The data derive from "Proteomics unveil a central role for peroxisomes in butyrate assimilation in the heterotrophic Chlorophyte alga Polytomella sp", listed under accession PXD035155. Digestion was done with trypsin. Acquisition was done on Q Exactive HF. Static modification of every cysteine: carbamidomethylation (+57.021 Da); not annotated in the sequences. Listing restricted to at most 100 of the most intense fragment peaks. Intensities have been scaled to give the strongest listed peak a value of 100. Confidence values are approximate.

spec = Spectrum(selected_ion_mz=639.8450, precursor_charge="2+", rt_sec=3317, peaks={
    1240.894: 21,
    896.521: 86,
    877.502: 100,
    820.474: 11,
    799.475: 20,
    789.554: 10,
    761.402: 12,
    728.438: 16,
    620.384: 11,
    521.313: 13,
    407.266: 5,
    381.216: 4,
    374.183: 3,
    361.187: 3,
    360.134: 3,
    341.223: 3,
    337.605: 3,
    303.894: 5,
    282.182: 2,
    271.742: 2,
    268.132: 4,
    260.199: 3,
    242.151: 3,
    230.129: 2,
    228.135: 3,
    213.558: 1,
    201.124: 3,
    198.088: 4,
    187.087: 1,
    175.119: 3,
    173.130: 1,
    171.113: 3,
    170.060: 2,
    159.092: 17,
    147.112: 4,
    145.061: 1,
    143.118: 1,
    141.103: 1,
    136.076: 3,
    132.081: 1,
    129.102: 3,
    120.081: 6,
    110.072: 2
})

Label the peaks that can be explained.
120.08 immonium F
129.10 y1-H2O+
145.06 b2+
147.11 y1+
159.09 immonium W
173.13 int SL-CO
198.09 b3-H2O+
201.12 int SL
260.20 y2+
361.19 int VNF
407.27 y3+
521.31 y4+
620.38 y5+
877.50 y8+

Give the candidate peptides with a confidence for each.
GSAWGSLVNFLK (confidence 0.99)